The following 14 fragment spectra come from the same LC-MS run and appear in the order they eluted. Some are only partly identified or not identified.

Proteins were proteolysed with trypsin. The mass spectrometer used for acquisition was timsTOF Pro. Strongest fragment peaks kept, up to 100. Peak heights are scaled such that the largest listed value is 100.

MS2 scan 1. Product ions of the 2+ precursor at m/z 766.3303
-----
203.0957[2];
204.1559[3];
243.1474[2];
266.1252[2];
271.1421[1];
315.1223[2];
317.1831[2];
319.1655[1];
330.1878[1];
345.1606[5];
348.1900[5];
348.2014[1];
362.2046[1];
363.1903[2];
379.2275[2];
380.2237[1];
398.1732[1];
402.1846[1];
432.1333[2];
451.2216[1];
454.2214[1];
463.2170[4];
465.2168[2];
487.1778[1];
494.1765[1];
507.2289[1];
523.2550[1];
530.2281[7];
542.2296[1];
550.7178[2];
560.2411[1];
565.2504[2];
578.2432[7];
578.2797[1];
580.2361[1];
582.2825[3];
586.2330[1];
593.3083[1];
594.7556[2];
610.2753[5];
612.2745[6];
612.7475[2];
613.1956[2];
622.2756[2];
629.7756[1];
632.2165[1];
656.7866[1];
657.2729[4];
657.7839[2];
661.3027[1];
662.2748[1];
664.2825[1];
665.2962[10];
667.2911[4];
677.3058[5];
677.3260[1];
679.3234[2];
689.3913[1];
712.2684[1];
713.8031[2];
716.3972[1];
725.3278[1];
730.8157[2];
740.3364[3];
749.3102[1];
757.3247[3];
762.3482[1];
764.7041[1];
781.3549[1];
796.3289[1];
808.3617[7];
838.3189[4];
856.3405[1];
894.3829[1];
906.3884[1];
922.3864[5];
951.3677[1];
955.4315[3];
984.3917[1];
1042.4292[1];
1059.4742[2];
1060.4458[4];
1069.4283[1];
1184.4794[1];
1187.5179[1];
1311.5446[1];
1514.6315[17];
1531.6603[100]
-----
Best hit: TM[Oxidation]VAQ[Ammonia-loss]HGMVDDGSGK - 0.55
Peaks accounted for:
* 1531.66 = prec
* 530.23 = b5
* 578.24 = y6
* 808.36 = y8
* 677.31 = y7
* 348.19 = y4
* 463.22 = y5
* 667.29 = b6
* 838.32 = b8-NH3
* 757.32 = prec-H2O²⁺
* 612.75 = b12-NH3²⁺
* 560.24 = y6-H2O
* 1184.48 = b11

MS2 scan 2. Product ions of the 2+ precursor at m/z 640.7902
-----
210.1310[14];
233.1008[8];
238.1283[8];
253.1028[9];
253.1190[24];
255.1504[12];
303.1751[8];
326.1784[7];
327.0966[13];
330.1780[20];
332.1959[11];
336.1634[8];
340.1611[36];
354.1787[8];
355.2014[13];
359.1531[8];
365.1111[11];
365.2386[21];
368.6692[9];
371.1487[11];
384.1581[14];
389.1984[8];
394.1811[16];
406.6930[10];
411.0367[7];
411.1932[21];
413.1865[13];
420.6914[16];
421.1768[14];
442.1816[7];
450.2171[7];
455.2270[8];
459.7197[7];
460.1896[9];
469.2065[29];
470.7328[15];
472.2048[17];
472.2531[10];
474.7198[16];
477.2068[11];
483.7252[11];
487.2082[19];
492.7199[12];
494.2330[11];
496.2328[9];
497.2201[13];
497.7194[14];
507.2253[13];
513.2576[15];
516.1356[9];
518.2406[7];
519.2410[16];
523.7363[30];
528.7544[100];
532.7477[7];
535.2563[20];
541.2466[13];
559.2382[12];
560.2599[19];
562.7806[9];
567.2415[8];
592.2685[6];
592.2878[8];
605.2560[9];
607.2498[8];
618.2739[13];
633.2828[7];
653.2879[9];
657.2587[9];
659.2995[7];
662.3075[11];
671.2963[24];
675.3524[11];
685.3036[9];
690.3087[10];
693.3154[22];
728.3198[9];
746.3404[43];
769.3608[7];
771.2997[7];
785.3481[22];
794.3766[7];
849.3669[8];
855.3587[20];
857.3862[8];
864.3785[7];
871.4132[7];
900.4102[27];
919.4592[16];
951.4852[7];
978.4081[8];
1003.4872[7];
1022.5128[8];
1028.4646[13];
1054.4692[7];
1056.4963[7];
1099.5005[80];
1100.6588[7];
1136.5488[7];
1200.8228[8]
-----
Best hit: DKDQTTGPGQAY - 0.99
Peaks accounted for:
* 1099.50 = b11
* 746.34 = b7
* 340.16 = int. GPGQ
* 469.21 = b4-H2O
* 900.41 = b9
* 253.12 = y2
* 671.30 = b6-H2O
* 693.32 = y7
* 535.26 = y5
* 487.21 = b4
* 421.18 = y4-NH3
* 413.19 = b8-H2O²⁺
* 541.25 = b11-H2O²⁺
* 1028.46 = b10
* 728.32 = b7-H2O
* 359.15 = b3
* 354.18 = int. PGQA
* 794.38 = y8
* 592.27 = y6

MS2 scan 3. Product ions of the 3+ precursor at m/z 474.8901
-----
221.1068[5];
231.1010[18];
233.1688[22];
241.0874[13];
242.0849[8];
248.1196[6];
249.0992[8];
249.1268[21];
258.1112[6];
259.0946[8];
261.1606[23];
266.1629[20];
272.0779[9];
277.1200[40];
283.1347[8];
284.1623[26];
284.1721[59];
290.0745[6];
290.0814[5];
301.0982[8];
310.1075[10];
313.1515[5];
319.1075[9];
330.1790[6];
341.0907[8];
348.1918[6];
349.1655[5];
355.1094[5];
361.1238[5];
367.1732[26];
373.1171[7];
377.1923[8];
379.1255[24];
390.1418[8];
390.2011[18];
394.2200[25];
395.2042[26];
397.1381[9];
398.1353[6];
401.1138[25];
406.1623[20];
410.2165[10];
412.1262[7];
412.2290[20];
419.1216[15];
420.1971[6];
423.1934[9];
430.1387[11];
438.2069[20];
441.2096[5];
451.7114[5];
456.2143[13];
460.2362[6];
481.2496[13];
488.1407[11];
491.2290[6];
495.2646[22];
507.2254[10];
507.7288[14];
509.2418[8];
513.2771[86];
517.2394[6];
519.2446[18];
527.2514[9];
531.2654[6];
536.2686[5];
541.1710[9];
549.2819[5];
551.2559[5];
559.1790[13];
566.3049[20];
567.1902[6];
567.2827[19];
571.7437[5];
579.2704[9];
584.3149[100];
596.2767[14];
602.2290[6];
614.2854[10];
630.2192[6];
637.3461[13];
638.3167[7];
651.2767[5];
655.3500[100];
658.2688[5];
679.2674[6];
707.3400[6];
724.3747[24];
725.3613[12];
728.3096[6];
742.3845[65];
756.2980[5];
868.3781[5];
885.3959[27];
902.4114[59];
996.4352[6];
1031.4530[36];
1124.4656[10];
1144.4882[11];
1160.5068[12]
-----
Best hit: no reliable match

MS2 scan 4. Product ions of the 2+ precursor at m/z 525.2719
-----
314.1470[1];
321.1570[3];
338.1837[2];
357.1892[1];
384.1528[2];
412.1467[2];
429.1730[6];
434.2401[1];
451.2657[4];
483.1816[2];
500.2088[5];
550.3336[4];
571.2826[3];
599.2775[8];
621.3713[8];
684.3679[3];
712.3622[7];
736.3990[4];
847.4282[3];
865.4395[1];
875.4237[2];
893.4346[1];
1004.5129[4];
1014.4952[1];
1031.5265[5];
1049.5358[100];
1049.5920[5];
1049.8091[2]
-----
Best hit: [Formyl]-REGEVLYR - 0.85
Peaks accounted for:
* 1049.54 = prec
* 599.28 = b5
* 712.36 = b6
* 500.21 = b4
* 451.27 = y3
* 736.40 = y6
* 550.33 = y4
* 684.37 = a6
* 321.16 = y2-NH3
* 847.43 = y7-H2O
* 571.28 = a5
* 875.42 = b7
* 483.18 = b4-NH3
* 338.18 = y2
* 865.44 = y7
* 434.24 = y3-NH3
* 314.15 = b2

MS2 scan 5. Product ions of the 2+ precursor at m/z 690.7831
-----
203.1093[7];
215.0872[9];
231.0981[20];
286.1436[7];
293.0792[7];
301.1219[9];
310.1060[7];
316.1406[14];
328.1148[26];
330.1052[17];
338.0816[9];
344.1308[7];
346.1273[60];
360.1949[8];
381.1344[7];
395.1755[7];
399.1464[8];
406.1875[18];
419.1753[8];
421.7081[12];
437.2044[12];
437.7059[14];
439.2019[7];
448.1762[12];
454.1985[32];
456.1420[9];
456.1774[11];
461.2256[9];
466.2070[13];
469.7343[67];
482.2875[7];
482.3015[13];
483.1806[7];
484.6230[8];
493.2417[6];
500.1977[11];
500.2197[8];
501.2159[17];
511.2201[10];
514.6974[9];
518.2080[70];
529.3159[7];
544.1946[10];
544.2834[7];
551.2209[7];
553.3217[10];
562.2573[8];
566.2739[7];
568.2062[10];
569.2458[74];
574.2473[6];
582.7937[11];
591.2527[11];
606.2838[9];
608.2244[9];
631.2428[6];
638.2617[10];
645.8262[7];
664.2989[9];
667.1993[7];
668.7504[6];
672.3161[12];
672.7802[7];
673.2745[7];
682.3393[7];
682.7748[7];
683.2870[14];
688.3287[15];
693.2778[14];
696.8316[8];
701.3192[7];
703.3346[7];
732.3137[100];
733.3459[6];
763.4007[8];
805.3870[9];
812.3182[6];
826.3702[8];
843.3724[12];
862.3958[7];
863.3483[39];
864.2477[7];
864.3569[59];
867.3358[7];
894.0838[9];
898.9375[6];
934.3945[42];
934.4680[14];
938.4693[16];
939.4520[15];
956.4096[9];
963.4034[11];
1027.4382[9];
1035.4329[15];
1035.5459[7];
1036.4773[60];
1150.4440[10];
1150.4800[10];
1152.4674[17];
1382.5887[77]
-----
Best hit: no confident match

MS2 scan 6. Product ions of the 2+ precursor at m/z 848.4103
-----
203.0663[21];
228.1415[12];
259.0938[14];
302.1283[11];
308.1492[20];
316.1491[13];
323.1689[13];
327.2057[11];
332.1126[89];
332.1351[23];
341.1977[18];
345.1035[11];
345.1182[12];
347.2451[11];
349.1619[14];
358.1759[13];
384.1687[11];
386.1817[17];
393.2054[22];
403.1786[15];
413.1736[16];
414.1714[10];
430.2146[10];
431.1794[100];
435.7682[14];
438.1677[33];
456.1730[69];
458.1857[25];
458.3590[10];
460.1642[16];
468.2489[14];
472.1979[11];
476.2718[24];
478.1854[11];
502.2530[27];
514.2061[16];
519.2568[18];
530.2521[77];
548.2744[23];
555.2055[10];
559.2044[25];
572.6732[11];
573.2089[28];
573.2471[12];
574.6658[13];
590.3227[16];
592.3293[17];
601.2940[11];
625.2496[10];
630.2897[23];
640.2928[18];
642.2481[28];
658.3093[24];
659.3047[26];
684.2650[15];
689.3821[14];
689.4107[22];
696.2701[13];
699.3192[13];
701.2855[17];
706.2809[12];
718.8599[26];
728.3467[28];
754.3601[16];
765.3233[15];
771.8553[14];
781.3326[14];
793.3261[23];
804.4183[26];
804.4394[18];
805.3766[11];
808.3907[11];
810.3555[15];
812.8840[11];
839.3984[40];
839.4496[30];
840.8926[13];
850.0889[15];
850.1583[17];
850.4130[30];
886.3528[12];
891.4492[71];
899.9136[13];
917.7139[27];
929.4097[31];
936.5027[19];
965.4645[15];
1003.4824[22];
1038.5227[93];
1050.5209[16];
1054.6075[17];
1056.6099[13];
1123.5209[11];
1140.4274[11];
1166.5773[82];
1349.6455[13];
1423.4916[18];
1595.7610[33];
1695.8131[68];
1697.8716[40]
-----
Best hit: VSES[Formyl]VQFSDVNSITR - 0.45; else [Formyl]-VSESVQFSDVNSITR - 0.40
Peaks accounted for (first sequence):
* 431.18 = b4
* 1038.52 = y9
* 1166.58 = y10
* 530.25 = b5
* 891.45 = y8
* 1695.81 = prec
* 839.40 = prec-H2O²⁺
* 502.25 = a5
* 804.42 = y7
* 658.31 = b6
* 640.29 = b6-H2O
* 413.17 = b4-H2O
* 590.32 = y5
* 403.18 = a4
* 689.38 = y6
* 316.15 = b3
* 805.38 = b7

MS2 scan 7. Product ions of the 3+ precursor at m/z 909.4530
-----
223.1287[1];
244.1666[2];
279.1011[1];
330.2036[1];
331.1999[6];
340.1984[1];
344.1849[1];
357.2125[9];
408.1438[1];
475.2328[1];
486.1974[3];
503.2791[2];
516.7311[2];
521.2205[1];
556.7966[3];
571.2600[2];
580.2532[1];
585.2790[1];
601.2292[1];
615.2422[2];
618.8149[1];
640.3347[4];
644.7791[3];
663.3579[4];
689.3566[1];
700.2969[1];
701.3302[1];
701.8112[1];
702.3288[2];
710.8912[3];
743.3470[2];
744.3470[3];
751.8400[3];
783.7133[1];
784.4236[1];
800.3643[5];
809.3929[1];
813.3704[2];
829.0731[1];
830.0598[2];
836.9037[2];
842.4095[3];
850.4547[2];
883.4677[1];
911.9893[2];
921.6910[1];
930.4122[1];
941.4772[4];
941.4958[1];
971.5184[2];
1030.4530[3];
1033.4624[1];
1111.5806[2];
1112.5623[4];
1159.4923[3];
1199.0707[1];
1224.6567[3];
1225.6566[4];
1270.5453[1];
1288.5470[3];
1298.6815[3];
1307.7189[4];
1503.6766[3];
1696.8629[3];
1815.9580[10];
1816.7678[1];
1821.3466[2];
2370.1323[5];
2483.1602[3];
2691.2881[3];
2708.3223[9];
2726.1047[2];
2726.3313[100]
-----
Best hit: EHFRFAHTIDM[Oxidation]TLGLKHGVDTER - 0.25; else EH[Oxidation]FRFAHTIDMTLGLKHGVDTER - 0.05; else EHFRFAH[Oxidation]TIDMTLGLKHGVDTER - 0.05
Peaks accounted for (first sequence):
* 2726.33 = prec
* 1307.72 = y12-H2O
* 663.36 = y12²⁺
* 1225.66 = y11 iso1
* 941.48 = y8
* 842.41 = y15-NH3²⁺
* 1224.66 = y11
* 751.84 = b12²⁺
* 813.37 = y7
* 1111.58 = y10
* 836.90 = b14²⁺
* 701.33 = b11²⁺

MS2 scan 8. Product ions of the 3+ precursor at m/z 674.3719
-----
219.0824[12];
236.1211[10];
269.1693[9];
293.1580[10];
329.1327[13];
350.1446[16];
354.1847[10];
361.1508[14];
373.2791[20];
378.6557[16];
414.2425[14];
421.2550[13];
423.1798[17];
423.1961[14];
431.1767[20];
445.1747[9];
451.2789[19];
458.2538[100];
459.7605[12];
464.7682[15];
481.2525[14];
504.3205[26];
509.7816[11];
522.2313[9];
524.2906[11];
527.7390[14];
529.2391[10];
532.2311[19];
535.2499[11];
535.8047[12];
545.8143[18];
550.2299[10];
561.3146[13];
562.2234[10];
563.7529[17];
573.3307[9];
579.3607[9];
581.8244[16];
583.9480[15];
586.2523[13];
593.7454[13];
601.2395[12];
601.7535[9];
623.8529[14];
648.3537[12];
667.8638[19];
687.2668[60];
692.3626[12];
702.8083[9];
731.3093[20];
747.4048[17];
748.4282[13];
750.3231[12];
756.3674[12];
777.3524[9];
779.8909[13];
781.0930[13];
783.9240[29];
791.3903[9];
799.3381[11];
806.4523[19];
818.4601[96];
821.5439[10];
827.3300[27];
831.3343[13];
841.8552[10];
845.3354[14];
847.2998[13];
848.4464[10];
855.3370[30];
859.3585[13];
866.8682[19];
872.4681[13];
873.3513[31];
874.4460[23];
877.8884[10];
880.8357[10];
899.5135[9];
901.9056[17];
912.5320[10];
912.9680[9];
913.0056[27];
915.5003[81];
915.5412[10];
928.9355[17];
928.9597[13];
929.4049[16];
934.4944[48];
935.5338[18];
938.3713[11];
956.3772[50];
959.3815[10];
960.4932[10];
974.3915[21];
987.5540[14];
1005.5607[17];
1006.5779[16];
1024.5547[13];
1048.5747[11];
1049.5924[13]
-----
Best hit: LVIGHN[Deamidated]GLLSTPAVSC[Carbamidomethyl]IIR - 0.80
Peaks accounted for:
* 458.25 = y8²⁺
* 818.46 = y7
* 915.50 = y8
* 1005.56 = b10
* 747.40 = y6
* 423.20 = int. IGHN[Deamidated]
* 987.55 = b10-H2O
* 361.15 = int. SC[Carbamidomethyl]I
* 561.31 = y4
* 692.36 = b7
* 648.35 = y5
* 848.45 = y16²⁺

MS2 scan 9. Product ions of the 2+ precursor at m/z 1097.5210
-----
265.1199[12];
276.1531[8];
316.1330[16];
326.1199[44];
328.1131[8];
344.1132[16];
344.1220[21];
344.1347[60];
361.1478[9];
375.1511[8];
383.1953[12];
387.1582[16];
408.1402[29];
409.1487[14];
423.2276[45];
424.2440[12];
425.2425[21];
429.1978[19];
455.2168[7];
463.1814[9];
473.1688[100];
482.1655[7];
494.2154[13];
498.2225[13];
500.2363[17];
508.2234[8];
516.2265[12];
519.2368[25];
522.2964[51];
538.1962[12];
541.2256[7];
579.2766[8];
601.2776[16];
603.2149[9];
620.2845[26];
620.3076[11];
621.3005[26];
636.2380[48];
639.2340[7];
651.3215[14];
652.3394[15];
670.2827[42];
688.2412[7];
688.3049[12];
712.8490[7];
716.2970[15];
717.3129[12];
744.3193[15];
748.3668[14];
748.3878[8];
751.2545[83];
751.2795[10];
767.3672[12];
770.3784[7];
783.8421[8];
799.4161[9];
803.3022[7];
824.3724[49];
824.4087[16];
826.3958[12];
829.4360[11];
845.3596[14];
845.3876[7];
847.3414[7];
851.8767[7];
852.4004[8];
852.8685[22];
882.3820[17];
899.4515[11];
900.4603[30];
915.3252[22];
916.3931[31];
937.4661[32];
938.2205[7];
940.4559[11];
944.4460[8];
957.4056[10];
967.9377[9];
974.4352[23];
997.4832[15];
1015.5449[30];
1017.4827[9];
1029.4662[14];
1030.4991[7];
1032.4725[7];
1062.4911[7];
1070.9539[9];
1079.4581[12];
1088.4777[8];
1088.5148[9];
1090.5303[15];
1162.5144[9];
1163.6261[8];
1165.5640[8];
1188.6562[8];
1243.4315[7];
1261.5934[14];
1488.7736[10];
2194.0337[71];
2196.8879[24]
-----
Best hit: unknown

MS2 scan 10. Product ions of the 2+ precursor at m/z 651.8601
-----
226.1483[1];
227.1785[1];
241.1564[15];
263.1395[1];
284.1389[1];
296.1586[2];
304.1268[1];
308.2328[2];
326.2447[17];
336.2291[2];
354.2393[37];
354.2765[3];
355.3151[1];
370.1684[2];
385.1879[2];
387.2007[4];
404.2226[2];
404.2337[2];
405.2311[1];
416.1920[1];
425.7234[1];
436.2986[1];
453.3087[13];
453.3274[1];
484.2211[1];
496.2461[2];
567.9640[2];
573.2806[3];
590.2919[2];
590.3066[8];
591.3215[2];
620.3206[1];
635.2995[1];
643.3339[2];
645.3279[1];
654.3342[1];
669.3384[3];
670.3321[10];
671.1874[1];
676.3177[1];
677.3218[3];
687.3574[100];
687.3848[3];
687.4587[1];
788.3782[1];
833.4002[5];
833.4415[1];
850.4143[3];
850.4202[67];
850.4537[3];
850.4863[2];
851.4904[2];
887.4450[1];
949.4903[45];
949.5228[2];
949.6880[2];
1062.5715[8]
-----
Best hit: [Formyl]-VLIVYPWTQR - 0.90
Peaks accounted for:
* 687.36 = y5
* 850.42 = y6
* 949.49 = y7
* 354.24 = b3
* 326.24 = a3
* 241.16 = b2
* 453.31 = b4
* 670.33 = y5-NH3
* 1062.57 = y8
* 590.31 = y4
* 833.40 = y6-NH3
* 387.20 = y3-NH3
* 573.28 = y4-NH3
* 669.34 = y5-H2O
* 404.22 = y3
* 385.19 = int. PWT
* 336.23 = b3-H2O
* 284.14 = int. PW
* 416.19 = int. WTQ
* 263.14 = int. VY

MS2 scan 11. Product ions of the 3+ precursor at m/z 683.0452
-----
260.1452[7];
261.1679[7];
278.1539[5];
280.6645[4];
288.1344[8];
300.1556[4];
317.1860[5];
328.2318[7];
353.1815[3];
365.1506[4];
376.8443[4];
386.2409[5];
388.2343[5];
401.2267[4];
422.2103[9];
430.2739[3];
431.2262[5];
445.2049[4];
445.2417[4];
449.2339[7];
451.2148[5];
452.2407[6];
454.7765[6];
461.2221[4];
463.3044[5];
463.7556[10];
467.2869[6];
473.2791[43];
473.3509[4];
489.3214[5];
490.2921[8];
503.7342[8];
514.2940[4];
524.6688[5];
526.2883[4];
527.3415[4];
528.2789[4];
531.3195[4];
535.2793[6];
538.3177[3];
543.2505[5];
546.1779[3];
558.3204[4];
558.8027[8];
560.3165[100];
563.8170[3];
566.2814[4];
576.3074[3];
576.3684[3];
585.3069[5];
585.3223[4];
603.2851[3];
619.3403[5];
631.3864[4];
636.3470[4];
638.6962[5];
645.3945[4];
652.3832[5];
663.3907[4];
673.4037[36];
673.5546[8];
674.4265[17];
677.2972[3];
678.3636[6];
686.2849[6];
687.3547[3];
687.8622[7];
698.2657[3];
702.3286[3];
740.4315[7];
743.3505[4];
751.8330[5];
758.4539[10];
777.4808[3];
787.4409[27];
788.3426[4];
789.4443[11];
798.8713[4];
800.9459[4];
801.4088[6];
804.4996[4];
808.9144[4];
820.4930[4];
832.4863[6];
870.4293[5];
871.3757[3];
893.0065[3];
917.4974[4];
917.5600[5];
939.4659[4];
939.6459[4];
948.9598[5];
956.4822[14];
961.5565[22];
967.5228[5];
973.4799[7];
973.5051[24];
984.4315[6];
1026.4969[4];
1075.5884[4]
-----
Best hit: not identified

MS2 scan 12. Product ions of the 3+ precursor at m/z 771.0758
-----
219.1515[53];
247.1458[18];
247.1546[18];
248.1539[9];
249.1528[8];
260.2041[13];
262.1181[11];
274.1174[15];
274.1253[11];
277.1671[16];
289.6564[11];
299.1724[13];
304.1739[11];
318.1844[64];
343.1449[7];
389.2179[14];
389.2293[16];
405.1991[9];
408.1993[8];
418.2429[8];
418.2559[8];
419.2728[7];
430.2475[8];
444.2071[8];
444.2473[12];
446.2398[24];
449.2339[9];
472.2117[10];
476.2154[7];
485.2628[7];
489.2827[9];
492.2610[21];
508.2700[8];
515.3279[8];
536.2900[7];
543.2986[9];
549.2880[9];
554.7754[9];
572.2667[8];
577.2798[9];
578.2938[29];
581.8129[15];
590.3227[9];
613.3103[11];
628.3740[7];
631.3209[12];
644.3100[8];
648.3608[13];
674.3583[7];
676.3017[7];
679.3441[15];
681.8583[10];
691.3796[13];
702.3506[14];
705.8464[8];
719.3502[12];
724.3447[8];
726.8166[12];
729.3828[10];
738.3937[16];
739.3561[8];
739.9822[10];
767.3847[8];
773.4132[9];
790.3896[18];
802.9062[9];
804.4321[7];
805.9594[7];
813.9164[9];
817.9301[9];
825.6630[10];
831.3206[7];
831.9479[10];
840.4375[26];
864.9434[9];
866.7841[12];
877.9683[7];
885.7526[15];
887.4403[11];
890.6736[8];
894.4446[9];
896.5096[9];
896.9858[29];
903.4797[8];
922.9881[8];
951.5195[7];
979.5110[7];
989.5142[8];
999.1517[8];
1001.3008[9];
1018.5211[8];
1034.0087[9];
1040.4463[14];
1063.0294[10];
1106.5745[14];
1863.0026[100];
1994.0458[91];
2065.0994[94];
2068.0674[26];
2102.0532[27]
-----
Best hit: not identified

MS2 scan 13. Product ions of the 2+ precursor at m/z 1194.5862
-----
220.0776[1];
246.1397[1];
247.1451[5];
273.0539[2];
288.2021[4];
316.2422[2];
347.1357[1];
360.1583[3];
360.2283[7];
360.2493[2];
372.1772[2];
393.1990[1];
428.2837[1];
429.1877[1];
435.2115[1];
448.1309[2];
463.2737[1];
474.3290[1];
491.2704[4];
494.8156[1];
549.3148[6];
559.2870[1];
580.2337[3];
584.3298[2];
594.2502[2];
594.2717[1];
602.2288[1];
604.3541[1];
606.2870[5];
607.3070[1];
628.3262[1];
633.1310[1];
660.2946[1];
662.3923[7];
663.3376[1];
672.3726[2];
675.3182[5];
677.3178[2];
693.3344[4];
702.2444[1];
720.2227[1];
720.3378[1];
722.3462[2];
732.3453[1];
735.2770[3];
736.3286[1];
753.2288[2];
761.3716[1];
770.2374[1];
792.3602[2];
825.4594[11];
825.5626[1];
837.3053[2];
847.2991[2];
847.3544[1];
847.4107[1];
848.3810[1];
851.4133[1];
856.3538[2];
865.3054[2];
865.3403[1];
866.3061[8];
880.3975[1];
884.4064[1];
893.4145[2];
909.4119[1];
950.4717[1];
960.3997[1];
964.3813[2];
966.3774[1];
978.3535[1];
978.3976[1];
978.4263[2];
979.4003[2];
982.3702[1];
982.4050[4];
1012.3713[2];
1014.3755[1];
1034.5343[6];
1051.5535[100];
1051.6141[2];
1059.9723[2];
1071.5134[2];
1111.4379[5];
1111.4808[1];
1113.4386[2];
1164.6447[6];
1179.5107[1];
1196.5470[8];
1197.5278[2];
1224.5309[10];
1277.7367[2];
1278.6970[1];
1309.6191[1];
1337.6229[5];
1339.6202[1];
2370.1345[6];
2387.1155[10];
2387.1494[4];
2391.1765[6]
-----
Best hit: VFIMDSC[Carbamidomethyl]EELIPEYLNFVR[Methyl] - 0.90
Peaks accounted for:
* 1051.55 = y8
* 825.46 = y6
* 1224.53 = b10
* 360.23 = b3
* 662.39 = y5
* 1164.64 = y9
* 1034.53 = y8-NH3
* 549.31 = y4
* 606.29 = b5
* 1337.62 = b11
* 247.15 = b2
* 1111.44 = b9
* 675.32 = b6-H2O
* 288.20 = y2
* 982.41 = b8
* 491.27 = b4
* 693.33 = b6
* 360.16 = int. IMD
* 1277.74 = y10
* 372.18 = int. EEL
* 1071.51 = y17²⁺
* 964.38 = b8-H2O
* 463.27 = a4
* 1309.62 = a11

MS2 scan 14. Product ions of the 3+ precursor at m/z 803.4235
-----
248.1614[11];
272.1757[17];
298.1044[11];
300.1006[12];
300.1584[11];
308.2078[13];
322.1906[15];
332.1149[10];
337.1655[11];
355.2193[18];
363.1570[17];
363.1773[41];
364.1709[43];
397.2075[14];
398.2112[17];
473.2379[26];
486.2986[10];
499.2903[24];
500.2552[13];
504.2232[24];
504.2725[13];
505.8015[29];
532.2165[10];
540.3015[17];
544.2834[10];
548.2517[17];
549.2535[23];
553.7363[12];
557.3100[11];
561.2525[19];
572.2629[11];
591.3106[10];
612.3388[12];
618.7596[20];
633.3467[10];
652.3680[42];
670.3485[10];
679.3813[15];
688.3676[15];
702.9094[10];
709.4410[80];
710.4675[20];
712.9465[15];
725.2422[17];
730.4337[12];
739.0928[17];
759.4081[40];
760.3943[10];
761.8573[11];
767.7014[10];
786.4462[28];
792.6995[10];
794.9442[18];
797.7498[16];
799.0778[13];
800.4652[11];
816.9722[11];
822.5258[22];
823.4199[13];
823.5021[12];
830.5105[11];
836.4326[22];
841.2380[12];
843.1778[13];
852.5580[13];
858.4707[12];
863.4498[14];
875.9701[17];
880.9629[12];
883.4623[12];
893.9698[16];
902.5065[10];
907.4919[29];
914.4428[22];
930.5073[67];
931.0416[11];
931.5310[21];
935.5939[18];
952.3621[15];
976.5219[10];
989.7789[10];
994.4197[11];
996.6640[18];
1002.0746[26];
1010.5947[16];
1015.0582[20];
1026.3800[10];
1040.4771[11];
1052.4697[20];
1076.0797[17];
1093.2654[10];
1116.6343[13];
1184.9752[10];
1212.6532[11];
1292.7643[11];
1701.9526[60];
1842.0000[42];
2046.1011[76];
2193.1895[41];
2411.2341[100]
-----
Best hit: TNFWGTLWVC[Carbamidomethyl]HALLPLLRPN - 0.99
Peaks accounted for:
* 709.44 = y6
* 2046.10 = y17
* 930.51 = y16²⁺
* 1701.95 = y14
* 1842.00 = y16-H2O
* 652.37 = y11²⁺
* 2193.19 = y18
* 499.29 = y4
* 549.25 = b4
* 822.53 = y7
* 1015.06 = y17-NH3²⁺
* 935.59 = y8
* 355.22 = y6²⁺
* 794.94 = y13²⁺
* 797.75 = prec-NH3³⁺
* 532.22 = b4-NH3